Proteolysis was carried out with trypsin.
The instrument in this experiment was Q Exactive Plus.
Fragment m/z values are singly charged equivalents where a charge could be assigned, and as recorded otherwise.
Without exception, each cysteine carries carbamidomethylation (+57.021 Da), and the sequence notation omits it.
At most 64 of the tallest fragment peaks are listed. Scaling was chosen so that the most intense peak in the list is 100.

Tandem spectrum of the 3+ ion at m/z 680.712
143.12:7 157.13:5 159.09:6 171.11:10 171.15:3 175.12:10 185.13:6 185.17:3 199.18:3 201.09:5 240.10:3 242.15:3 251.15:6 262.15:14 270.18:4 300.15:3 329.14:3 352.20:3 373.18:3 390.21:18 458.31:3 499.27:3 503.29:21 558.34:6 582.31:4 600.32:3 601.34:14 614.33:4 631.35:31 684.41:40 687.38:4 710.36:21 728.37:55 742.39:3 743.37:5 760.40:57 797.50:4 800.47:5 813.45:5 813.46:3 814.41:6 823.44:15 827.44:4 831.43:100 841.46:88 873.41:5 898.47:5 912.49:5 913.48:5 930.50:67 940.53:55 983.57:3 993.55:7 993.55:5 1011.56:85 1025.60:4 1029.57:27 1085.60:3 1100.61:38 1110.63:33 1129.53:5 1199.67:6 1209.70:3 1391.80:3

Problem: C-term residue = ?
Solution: Arginine (R)

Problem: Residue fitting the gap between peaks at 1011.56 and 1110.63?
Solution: The gap comes to 99.07. The residue that fits is valine (V), residue mass 99.07.

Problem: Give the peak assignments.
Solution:
mz,ion
175.12,y1
262.15,y2
390.21,y3
503.29,y4
631.35,y5
760.40,y6
831.43,y7
930.50,y8
1029.57,y9
1100.61,y10
1199.67,y11
251.15,b2
352.20,b3
499.27,b4
600.32,b5
728.37,b6
841.46,b7
940.53,b8
1011.56,b9
1110.63,b10
1209.70,b11
373.18,y3-17
614.33,y5-17
742.39,y6-18
743.37,y6-17
814.41,y7-17
912.49,y8-18
913.48,y8-17
710.36,b6-18
823.44,b7-18
993.55,b9-18
813.46,a7
983.57,a9
143.12,internal VA-28
171.11,internal VA
201.09,internal AE
242.15,internal QI
270.18,internal VAV
300.15,internal VAE
329.14,internal AEQ

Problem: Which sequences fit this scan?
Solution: LHTFTQIVAVVAEQIQSR - very strong, 99%

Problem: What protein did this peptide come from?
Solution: Formate hydrogenlyase transcriptional activator FlhA (DP202_12660, A0A330GCP3), residues 153 to 170 (shared; other genes: 9).

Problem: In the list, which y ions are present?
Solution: y1, y2, y3, y4, y5, y6, y7, y8, y9, y10 and y11.

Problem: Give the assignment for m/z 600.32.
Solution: The peak at m/z 600.32 is assigned to b5, which represents the first 5 residues (LHTFT), charge 1+.

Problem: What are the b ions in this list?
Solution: b2, b3, b4, b5, b6, b7, b8, b9, b10 and b11.